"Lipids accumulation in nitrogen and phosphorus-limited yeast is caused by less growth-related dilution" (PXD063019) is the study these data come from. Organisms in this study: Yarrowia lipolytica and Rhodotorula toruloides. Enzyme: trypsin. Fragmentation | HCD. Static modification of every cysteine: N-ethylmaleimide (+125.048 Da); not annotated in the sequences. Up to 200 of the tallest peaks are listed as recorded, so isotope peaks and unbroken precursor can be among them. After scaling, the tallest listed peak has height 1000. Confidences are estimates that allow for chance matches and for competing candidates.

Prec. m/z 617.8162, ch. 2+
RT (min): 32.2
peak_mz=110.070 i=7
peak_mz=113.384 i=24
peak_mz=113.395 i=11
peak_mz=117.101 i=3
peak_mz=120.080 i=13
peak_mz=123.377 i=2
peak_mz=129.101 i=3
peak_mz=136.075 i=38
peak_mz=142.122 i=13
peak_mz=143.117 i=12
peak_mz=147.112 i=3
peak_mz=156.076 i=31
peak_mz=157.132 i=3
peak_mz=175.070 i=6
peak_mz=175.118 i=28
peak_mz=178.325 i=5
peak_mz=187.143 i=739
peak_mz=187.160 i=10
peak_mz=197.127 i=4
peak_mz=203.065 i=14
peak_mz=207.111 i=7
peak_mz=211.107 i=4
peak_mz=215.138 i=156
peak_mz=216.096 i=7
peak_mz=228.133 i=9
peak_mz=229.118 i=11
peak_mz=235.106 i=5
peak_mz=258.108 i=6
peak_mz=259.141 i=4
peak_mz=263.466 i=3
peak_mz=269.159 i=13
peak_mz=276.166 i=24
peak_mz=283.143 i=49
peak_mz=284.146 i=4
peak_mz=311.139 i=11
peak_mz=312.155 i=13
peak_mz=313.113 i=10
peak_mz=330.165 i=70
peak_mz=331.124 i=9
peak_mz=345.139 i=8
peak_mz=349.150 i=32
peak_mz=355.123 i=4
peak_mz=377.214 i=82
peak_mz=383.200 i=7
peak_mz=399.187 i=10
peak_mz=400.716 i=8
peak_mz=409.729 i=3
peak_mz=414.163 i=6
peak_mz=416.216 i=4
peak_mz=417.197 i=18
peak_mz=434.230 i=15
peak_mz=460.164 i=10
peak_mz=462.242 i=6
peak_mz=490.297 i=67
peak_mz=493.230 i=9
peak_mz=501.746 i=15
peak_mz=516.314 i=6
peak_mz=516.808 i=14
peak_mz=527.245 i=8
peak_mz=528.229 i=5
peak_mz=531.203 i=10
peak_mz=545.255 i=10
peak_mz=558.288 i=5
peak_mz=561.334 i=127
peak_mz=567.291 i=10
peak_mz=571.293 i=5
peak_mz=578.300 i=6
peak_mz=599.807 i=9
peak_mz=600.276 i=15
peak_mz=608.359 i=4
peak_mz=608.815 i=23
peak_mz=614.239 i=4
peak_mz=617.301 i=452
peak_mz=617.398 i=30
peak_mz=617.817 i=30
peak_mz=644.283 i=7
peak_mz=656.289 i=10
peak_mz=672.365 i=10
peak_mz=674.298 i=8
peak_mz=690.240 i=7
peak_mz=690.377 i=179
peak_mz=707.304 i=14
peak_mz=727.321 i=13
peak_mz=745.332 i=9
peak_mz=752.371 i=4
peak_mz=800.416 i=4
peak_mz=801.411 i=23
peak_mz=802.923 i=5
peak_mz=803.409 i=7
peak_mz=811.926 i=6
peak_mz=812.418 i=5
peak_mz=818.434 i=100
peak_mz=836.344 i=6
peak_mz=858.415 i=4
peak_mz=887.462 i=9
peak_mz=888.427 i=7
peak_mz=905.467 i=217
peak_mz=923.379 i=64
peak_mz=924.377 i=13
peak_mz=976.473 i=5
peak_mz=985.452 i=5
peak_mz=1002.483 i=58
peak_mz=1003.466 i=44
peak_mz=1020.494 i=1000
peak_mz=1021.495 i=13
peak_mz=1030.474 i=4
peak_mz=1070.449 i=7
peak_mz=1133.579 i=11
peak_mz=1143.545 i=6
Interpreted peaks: 175.118 y1 +R; 276.166 y2 +T; 377.214 y3 +T; 490.297 y4 +L; 561.334 y5 +A; 690.377 y6 +E; 818.434 y7 +Q; 905.467 y8 +S; 1020.494 y9 +D; 1133.579 y10 +I; 567.291 y10 2+; 215.138 b2 +TI; 330.165 b3 +D; 417.197 b4 +S; 545.255 b5 +Q; 674.298 b6 +E; 745.332 b7 +A; 858.415 b8 +L; 259.141 y2-NH3; 672.365 y6-H2O; 801.411 y7-NH3; 400.716 y7-H2O 2+; 887.462 y8-H2O; 1002.483 y9-H2O; 1003.466 y9-NH3; 501.746 y9-H2O 2+; 558.288 y10-H2O 2+; 197.127 b2-H2O; 312.155 b3-H2O; 399.187 b4-H2O; 527.245 b5-H2O; 528.229 b5-NH3; 656.289 b6-H2O; 727.321 b7-H2O; 187.143 a2; 608.815 prec-H2O 2+; 617.817 prec 2+; 175.070 internal DS-CO; 203.065 internal DS; 216.096 internal SQ; 229.118 internal ID; 258.108 internal QE; 313.113 internal DSQ-H2O; 331.124 internal DSQ; 345.139 internal SQE; 460.164 internal DSQE; 1021.495 y9 isotope
Best hit: TIDSQEALTTR
Confidence: 0.99
Mods: none
Molecular formula: C50H87N15O21
Calculated mass: 1233.6201 Da
Error: -1.8 ppm
Bond coverage: 10 of 10
Neutral mass: 1233.618 Da
Order not shown by the fragments: none